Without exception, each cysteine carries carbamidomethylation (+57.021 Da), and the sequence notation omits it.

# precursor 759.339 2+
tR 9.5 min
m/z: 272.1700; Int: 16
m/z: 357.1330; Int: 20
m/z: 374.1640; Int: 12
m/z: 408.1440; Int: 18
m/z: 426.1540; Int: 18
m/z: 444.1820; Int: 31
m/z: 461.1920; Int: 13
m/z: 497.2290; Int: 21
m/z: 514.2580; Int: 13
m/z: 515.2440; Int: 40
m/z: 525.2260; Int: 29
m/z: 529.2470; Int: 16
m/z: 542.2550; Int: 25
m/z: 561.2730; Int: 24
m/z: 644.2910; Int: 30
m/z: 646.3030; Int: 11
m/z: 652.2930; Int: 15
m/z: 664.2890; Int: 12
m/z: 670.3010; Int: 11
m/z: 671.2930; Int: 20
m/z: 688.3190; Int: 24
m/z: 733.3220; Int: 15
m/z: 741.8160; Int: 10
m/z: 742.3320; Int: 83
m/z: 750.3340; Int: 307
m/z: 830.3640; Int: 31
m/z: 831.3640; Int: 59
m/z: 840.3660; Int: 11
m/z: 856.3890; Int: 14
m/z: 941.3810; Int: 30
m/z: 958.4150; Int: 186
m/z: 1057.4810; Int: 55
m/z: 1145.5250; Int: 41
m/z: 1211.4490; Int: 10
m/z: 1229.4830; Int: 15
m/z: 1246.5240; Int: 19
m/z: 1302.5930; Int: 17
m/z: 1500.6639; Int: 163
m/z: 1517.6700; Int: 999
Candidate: QSGTSVQADENEPR [almost certain, 99%]
Chemical formula: C59H96N20O27; Explained intensity: 80%; Taxon: Periconia digitata; Neutral mass: 1516.663 Da; Order not shown by the fragments: Q1-S2, G3-T4, A8-D9, N11-E12, P13-R14
Fragment assignments:
  272.17 y2+
  515.24 y4+
  644.29 y5+
  830.36 y7+
  958.42 y8+
  1057.48 y9+
  529.25 y9++
  1302.59 y12+
  374.16 b4+
  461.19 b5+
  688.32 b7+
  1246.52 b12+
  941.38 y8-NH3+
  357.13 b4-NH3+
  542.26 b6-H2O+
  670.30 b7-H2O+
  671.29 b7-NH3+
  742.33 b8-NH3+
  856.39 b9-H2O+
  1229.48 b12-NH3+
  750.33 precursor-H2O++
  1517.67 precursor+

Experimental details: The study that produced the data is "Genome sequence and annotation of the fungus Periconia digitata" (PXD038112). Derived from Periconia digitata. Experimental condition: strain: Y3 (CNCM I-4278); material: mycelium. The peptides result from digestion with trypsin. Acquired on timsTOF Pro.